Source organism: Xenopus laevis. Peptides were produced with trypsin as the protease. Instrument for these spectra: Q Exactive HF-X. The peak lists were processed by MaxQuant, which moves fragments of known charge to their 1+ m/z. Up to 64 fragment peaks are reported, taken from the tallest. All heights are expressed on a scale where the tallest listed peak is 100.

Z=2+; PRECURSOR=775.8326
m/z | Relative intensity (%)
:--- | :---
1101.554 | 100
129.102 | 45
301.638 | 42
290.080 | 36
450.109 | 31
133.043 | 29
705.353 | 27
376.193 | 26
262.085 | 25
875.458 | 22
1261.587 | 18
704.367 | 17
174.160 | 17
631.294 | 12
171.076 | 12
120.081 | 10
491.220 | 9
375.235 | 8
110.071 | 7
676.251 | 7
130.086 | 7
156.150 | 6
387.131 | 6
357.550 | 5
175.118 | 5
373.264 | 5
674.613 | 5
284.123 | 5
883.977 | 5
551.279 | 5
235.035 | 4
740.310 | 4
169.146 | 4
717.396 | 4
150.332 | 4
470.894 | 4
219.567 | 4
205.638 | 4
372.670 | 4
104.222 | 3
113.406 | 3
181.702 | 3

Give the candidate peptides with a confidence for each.
C[Carbamidomethyl]EC[Carbamidomethyl]PEGLTLDGSGR (prob. 0.99)

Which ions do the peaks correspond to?
ion	m/z
y11	1101.55
b2	290.08
b3	450.11
a1	133.04
y7	705.35
y4	376.19
a2	262.09
y9	875.46
y12	1261.59
y12^2	631.29
y5	491.22
int(EC[Carbamidomethyl]P)	387.13
y1	175.12
int(PEG)	284.12
y11^2	551.28